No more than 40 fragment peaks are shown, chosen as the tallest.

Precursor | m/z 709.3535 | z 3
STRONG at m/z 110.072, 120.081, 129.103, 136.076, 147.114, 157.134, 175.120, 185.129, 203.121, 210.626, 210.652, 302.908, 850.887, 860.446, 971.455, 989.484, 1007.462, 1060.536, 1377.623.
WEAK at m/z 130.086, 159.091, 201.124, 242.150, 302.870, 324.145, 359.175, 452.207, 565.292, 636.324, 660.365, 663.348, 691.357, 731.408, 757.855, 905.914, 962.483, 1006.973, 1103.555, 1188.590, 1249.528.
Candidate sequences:
* LALQWHPDNFQNEEEKK, probability 0.90
Chemical formula: C95H140N26O30; Bond coverage: 6 of 16; Organism: Homo sapiens; Observed mass: 2125.039 Da; Stretches of unproven order: L3-Q4, P7-K16
Matched peaks: 147.11 y(1), 1377.62 y(11), 757.86 y(12) 2+, 850.89 y(13) 2+, 971.46 y(15) 2+, 1006.97 y(16) 2+, 185.13 b(2), 129.10 y(1)-H2O, 130.09 y(1)-NH3, 905.91 y(14)-H2O 2+, 731.41 b(6)-H2O, 157.13 a(2), 452.21 int QWH, 565.29 int LQWH, 110.07 imm. H, 120.08 imm. F, 159.09 imm. W

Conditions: The sample was obtained from Homo sapiens. Proteins were cut into peptides with trypsin. The instrument was Orbitrap Fusion Lumos, and the fragmentation method was HCD.